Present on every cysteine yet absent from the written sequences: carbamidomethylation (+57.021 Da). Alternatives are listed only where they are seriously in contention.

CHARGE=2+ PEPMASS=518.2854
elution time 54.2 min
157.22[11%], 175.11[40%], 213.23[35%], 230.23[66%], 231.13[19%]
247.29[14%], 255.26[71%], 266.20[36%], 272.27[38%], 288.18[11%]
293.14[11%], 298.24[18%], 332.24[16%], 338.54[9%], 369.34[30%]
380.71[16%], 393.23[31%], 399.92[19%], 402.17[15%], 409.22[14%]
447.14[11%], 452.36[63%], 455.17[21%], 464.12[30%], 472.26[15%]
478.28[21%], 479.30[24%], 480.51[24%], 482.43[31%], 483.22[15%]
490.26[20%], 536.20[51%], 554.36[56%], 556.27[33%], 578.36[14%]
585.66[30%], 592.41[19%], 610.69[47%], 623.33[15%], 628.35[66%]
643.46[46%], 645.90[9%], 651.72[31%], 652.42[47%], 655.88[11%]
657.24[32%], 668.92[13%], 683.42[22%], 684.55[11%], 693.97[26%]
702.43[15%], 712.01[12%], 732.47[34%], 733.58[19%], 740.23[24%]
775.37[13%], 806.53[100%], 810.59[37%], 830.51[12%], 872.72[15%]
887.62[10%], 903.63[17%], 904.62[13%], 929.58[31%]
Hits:
1. RIPLYYPN | almost certain
Modifications: none | Molecular formula: C50H74N12O12 | Matched intensity: 21% | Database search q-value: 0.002 | Organism: Homo sapiens | Neutral mass: 1034.556 Da | Termini: one end was not made by the enzyme
Fragment ions: 806.53 is b(6), 230.23 is y(2), 452.36 is b(7)++ or a(4), 643.46 is b(5), 556.27 is y(4), 393.23 is y(3), 903.63 is b(7)

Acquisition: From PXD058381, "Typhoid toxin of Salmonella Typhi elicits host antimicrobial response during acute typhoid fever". Sample source (organism): Homo sapiens. Sample conditions: material: blood plasma, immunodepleted of 14 abundant proteins. Digestion of the proteins employed trypsin. Tandem mass spectra were obtained on LTQ Orbitrap Elite by means of CID fragmentation. MS2 resolution: low (0.5 m/z tolerance).